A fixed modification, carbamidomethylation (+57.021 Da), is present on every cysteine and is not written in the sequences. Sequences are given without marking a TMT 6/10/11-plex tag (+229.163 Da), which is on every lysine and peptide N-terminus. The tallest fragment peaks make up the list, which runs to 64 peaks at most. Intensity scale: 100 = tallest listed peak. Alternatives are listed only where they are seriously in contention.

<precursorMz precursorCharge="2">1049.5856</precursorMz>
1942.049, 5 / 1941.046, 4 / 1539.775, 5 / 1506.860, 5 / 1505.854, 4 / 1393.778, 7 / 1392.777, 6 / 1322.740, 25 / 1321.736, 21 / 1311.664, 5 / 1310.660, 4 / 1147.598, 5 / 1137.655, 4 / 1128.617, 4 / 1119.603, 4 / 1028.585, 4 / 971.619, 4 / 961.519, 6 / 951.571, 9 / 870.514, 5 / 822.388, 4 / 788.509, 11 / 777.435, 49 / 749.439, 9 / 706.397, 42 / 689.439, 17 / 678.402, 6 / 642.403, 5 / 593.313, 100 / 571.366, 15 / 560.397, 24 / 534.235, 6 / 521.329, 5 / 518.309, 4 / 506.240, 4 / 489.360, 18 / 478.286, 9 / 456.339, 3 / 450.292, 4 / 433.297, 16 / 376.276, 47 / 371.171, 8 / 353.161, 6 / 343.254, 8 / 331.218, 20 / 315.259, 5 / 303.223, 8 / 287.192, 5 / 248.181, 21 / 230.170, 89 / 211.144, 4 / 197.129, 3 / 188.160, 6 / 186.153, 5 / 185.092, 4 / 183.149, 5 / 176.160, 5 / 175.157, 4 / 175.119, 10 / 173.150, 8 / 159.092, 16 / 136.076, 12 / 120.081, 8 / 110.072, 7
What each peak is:
y1 +K	376.276
y2 +L	489.360
y3 +A	560.397
y4 +E	689.439
y5 +V	788.509
y6 +Y	951.571
y7 +W	1137.655
y9 +PS	1321.736
y10 +A	1392.777
y11 +L	1505.854
b1 +T	331.218
b2 +F	478.286
b3 +D	593.313
b4 +L	706.397
b5 +A	777.435
b7 +PS	961.519
b8 +W	1147.598
b9 +Y	1310.660
a1	303.223
a2	450.292
a4	678.402
a5	749.439
a8	1119.603
internal-PS	185.092
internal-PSW-H2O	353.161
internal-PSW	371.171
internal-PSWY	534.235
immonium F	120.081
immonium Y	136.076
immonium W	159.092
cleaved tag	230.170
b9 isotope	1311.664
y9 isotope	1322.740
y10 isotope	1393.778
y11 isotope	1506.860
First choice: TFDLAPSWYVEALK
Reliability: 0.99
PTMs: only the fixed ones | Elemental formula: C95[13C]8H154N18[15N]2O26 | Calculated mass: 2097.1552 Da | Mass error: +0.7 ppm | Cleavages seen: 12 of 13 | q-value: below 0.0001 | Stretches of unproven order: P6-S7

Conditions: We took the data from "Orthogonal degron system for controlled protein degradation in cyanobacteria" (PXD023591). Species: Synechococcus elongatus PCC 7942 = FACHB-805. The study installs and optimizes an orthogonal degron system for inducible, controlled protein degradation in the cyanobacterium Synechococcus elongatus PCC 7942. Proteome-wide effects were assessed by TMT-labelled quantitative proteomics comparing uninduced cultures with cultures induced for 2 h and 4 h, three replicates each, all multiplexed in one run. Proteolytic enzyme: trypsin.